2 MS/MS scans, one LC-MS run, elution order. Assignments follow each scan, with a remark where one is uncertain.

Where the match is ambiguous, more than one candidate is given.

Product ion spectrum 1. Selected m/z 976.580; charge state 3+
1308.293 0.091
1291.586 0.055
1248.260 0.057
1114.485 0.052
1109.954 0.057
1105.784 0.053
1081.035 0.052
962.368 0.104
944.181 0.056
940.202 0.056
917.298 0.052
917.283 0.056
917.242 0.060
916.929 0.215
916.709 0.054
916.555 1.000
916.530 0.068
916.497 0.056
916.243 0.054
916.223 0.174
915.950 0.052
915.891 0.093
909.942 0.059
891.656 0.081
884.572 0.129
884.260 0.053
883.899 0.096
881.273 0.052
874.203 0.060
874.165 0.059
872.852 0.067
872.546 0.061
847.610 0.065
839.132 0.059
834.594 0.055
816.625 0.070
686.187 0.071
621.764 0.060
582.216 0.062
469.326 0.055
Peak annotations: nothing assigned
Best match: unassigned

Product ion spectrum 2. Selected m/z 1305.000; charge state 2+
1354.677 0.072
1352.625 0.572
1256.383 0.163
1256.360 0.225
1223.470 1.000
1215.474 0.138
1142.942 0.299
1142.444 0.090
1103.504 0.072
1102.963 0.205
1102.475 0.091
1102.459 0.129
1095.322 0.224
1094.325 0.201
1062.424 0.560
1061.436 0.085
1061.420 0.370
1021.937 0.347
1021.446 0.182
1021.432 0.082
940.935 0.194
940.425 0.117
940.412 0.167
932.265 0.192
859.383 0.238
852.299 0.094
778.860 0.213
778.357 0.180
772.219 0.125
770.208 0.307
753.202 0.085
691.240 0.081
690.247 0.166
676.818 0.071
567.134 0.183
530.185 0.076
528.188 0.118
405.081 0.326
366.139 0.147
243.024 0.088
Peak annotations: nothing assigned
Best match: not identified

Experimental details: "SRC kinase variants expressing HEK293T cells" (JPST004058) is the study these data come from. Biological source: Homo sapiens. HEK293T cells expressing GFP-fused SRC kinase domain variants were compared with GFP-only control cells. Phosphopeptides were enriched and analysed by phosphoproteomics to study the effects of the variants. Conditions of this sample: strain: HEK293T; material: cell lysate; extract: TiO2 phosphopeptide enrichment; genotype: GFP only (control). Peptides were generated by digestion with trypsin.